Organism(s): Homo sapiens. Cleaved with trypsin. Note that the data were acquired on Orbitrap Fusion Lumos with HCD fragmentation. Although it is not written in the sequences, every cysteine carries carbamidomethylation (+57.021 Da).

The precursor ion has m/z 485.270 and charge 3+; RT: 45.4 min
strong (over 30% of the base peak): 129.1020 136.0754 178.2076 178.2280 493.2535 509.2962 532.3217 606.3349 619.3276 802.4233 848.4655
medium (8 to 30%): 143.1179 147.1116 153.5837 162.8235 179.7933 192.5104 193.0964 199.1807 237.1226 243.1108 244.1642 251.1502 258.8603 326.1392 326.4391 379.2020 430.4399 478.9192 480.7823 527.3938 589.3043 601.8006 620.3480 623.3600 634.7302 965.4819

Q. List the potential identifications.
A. HLGNAIK[GG]QVTMK
Match confidence: secure

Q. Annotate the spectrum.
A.
ion	m/z
y(1)-H2O	129.10
y(1)	147.11
internal GNA	243.11
b(2)	251.15
y(3)	379.20
b(5)	493.25
b(6)-NH3	589.30
b(6)	606.33
b(7)	848.47

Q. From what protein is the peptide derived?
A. Nuclear pore complex protein Nup88 (NUP88, Q99567), residues 674 to 685.

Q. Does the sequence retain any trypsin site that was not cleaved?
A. No, none.

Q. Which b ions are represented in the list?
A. b2, b5, b6 and b7.